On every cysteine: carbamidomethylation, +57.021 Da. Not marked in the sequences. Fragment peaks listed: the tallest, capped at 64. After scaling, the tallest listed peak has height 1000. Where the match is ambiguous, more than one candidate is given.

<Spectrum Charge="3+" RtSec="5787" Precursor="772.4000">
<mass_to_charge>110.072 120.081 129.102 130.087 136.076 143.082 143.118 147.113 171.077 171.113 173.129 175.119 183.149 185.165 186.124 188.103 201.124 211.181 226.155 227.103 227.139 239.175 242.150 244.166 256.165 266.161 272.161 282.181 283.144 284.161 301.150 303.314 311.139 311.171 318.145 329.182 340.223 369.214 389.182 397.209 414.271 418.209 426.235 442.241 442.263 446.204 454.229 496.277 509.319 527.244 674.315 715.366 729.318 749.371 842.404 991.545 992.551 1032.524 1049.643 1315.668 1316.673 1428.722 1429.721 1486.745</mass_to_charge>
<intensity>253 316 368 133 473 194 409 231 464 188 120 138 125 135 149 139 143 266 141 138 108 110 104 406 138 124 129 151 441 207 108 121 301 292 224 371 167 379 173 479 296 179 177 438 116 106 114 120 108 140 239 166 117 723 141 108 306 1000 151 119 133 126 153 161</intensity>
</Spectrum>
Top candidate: GITGLP[Oxidation]GFAGP[Oxidation]P[Oxidation]GLP[Oxidation]GLP[Oxidation]GHP[Oxidation]GPR
Estimated probability: 35%
Lower-ranked matches: none in contention
Peak labels: y1 = 175.119, y4 = 442.241, y7 = 749.371, y10 = 1032.524, y13 = 1315.668, y14 = 1428.722, b2 = 171.113, b3 = 272.161, b4 = 329.182, b5 = 442.263, b4-H2O = 311.171, a2 = 143.118, a3 = 244.166, a5 = 414.271, GLP[Oxidation] internal = 284.161, P[Oxidation]GF internal = 318.145, P[Oxidation]GFA internal = 389.182, P[Oxidation]P[Oxidation]GL internal = 397.209, P[Oxidation]GFAG internal = 446.204, P[Oxidation]GLP[Oxidation]G internal = 454.229, imm. H = 110.072, imm. F = 120.081, y13 isotope = 1316.673, y14 isotope = 1429.721

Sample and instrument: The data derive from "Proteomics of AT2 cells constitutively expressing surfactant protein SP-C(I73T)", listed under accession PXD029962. Sample: Mus musculus. AT2 cells isolated, proteins extracted by MPLEx, reduced, alkylated, trypsin digested, C18 desalted; nanoLC (70 cm C18) on Q Exactive HF-X, data-dependent HCD, label-free. The sample: strain: C57BL/6J; material: isolated lung alveolar type 2 cells; genotype: Sftpc I73T knock-in (I73T/CreERT). Digestion enzyme: trypsin. Precursor fragmentation: HCD.